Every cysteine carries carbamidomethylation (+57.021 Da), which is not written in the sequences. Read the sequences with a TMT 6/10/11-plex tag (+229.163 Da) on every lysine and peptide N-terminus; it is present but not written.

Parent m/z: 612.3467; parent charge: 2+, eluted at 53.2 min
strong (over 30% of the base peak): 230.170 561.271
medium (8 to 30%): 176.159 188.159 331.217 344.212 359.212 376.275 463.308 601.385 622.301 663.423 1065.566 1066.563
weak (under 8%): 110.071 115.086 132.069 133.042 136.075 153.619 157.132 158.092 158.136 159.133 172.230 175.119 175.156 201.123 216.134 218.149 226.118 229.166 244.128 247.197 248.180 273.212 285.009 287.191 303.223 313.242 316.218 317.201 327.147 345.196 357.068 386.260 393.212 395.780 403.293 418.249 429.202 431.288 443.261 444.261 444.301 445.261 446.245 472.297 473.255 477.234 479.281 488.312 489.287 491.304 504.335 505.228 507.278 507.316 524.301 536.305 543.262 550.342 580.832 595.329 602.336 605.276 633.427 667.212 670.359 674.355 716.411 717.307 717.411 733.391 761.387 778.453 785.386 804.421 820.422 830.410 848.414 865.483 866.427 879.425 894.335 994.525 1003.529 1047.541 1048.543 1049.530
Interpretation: ESDLSSK (near certain)
Molecular formula: C46[13C]8H92N10[15N]2O19
Precursor error: -1.8 ppm
Bonds covered: 6 of 6
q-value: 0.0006
Protein match: Kinectin (KTN1, Q86UP2)
Species: Homo sapiens
What each peak is:
  376.275 y1
  463.308 y2
  550.342 y3
  663.423 y4
  778.453 y5
  865.483 y6
  359.212 b1
  446.245 b2
  561.271 b3
  674.355 b4
  761.387 b5
  848.414 b6
  543.262 b3-H2O
  830.410 b6-H2O
  331.217 a1
  418.249 a2
  733.391 a5
  820.422 a6
  230.170 whole tag

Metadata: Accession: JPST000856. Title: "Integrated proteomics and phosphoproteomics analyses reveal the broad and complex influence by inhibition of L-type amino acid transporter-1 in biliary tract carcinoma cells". The sample was taken from Homo sapiens. Recorded for this sample: strain: KKU-213; material: biliary tract cancer cells; extract: whole proteome. The proteins were cleaved with trypsin. The spectra were recorded on Q Exactive.